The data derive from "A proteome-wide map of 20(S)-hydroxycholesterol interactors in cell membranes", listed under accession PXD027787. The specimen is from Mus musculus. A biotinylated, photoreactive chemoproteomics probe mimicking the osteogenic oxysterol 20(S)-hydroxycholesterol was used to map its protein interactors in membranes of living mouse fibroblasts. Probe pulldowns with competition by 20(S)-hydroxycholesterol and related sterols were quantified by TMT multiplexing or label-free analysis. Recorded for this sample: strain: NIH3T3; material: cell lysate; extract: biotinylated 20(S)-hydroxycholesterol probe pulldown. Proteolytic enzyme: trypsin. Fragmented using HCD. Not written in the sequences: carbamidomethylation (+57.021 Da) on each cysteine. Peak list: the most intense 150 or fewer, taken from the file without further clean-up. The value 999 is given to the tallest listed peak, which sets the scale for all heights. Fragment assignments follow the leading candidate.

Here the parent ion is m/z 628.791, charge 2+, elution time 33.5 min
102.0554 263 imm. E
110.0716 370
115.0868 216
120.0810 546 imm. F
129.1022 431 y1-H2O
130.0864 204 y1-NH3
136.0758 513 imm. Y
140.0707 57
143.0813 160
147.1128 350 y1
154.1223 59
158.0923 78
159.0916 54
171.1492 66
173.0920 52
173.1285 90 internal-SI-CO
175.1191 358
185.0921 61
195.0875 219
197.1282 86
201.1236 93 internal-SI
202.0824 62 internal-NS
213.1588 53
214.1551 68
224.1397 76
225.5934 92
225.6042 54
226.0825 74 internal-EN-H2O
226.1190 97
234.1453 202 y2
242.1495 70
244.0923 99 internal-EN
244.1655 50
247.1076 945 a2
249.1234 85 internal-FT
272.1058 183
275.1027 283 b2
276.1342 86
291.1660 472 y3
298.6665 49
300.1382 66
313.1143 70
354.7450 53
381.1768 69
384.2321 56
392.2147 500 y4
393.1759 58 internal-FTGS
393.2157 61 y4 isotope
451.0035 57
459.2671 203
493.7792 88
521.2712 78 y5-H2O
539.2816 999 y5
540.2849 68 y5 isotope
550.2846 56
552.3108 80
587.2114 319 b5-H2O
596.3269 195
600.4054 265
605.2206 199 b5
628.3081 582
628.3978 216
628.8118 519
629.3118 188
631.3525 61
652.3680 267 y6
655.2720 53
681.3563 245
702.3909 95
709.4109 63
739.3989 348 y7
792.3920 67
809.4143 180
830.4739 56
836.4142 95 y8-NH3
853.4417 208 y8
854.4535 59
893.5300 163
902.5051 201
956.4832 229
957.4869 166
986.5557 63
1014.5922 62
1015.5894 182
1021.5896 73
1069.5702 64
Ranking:
  [-17.0265]-QYENSIFTGSK, confident, 99%
Mods: cyclisation to pyroglutamate on the N-terminus; Monoisotopic mass: 1255.5721 Da; Bonds covered: 9 of 10; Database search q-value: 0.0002; Protein match: Large ribosomal subunit protein mL65 (Mrps30, Q9D0G0); Protein positions: 271-281; Observed mass: 1255.567 Da